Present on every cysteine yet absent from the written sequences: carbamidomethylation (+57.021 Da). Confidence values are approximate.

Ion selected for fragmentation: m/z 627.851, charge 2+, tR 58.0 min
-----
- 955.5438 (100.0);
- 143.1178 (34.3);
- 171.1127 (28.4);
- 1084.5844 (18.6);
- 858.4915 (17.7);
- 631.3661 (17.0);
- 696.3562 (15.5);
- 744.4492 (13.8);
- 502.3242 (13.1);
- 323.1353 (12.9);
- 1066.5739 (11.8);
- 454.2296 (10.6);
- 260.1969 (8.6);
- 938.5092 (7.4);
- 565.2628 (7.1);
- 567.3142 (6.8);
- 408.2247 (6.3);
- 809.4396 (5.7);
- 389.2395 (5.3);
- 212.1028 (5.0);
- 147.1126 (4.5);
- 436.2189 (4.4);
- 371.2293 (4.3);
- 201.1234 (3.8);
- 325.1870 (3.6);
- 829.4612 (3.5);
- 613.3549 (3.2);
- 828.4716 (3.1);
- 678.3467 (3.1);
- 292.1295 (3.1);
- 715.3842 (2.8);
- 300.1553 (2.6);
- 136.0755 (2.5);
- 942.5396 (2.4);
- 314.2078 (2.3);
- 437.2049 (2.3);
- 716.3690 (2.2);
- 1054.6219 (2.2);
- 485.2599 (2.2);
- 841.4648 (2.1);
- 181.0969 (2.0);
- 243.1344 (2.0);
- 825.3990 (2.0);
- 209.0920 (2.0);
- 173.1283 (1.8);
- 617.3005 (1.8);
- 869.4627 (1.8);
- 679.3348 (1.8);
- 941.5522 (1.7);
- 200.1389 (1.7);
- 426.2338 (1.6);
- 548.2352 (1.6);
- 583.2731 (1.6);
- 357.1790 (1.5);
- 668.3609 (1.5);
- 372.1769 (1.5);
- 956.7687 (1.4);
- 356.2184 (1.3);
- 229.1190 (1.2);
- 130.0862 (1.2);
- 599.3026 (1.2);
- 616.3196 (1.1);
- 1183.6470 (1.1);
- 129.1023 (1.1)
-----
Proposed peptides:
- AVEPNLEIEIK	99%
Molecular formula: C56H95N13O19
Theoretical neutral mass: 1253.6867 Da
Backbone bonds with an ion: 10 of 10
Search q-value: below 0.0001
Protein: Porphobilinogen deaminase (hemC, P64340)
Species: Staphylococcus aureus
Precursor neutral mass: 1253.687 Da
Matched peaks: {"y1-H2O": 129.1023, "y1-NH3": 130.0862, "a2": 143.1178, "y1": 147.1126, "b2": 171.1127, "int. VE-CO": 201.1234, "int. PN": 212.1028, "int. VE": 229.1190, "int. LE": 243.1344, "y2": 260.1969, "b3": 300.1553, "int. PNL": 325.1870, "int. LEI": 356.2184, "int. NLE": 357.1790, "y3-H2O": 371.2293, "int. EIE": 372.1769, "y3": 389.2395, "int. EPNL": 454.2296, "int. LEIE": 485.2599, "y4": 502.3242, "int. PNLEI": 567.3142, "y5-H2O": 613.3549, "y5": 631.3661, "int. PNLEIE": 696.3562, "y6": 744.4492, "y7-NH3": 841.4648, "y7": 858.4915, "y8": 955.5438, "y9-H2O": 1066.5739, "y9": 1084.5844, "y10": 1183.6470}

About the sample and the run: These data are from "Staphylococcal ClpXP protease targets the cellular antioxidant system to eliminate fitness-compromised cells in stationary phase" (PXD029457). The sample was taken from Staphylococcus aureus. Protease for the digest: trypsin. Tandem mass spectra were obtained on Orbitrap Fusion Lumos.